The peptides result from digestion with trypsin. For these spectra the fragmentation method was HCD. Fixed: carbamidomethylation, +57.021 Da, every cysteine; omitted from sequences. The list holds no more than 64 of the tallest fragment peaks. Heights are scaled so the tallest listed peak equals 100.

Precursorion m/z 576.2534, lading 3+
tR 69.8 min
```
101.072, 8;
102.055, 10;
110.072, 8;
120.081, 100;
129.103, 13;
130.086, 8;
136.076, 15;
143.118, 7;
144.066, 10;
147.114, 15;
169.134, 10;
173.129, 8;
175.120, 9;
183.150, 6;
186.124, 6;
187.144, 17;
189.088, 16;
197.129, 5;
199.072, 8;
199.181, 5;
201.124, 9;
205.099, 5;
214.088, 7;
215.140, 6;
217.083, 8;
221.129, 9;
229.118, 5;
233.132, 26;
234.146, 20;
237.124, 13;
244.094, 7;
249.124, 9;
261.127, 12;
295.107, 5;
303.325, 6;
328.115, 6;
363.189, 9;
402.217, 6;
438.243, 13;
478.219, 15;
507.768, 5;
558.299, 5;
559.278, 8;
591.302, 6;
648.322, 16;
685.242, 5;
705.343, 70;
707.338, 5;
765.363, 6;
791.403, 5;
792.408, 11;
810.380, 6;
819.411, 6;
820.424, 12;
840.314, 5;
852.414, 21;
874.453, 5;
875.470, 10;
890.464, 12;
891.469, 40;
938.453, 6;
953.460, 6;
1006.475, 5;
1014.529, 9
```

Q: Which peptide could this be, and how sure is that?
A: DTENGGEATFGGIDESK (confidence 0.99)

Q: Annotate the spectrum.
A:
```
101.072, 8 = none;
102.055, 10 = E immonium;
110.072, 8 = none;
120.081, 100 = F immonium;
129.103, 13 = y1-H2O;
130.086, 8 = y1-NH3;
136.076, 15 = none;
143.118, 7 = none;
144.066, 10 = none;
147.114, 15 = y1;
169.134, 10 = none;
173.129, 8 = none;
175.120, 9 = none;
183.150, 6 = none;
186.124, 6 = none;
187.144, 17 = none;
189.088, 16 = a2;
197.129, 5 = none;
199.072, 8 = b2-H2O;
199.181, 5 = none;
201.124, 9 = internal-ID-CO;
205.099, 5 = internal-FG;
214.088, 7 = none;
215.140, 6 = none;
217.083, 8 = b2;
221.129, 9 = internal-TF-CO;
229.118, 5 = internal-ID;
233.132, 26 = none;
234.146, 20 = y2;
237.124, 13 = none;
244.094, 7 = internal-EN;
249.124, 9 = internal-TF;
261.127, 12 = none;
295.107, 5 = none;
303.325, 6 = none;
328.115, 6 = b3-H2O;
363.189, 9 = y3;
402.217, 6 = none;
438.243, 13 = none;
478.219, 15 = y4;
507.768, 5 = none;
558.299, 5 = none;
559.278, 8 = none;
591.302, 6 = y5;
648.322, 16 = y6;
685.242, 5 = b7-H2O;
705.343, 70 = y7;
707.338, 5 = none;
765.363, 6 = none;
791.403, 5 = none;
792.408, 11 = none;
810.380, 6 = none;
819.411, 6 = none;
820.424, 12 = none;
840.314, 5 = none;
852.414, 21 = y8;
874.453, 5 = none;
875.470, 10 = none;
890.464, 12 = none;
891.469, 40 = none;
938.453, 6 = none;
953.460, 6 = y9;
1006.475, 5 = none;
1014.529, 9 = none
```

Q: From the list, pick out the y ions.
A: y1, y2, y3, y4, y5, y6, y7, y8 and y9.

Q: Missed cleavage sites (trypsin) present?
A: No, none.

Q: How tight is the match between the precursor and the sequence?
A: Since the calculated m/z is 576.2516, the error works out to +3.1 ppm.

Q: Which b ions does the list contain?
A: b2.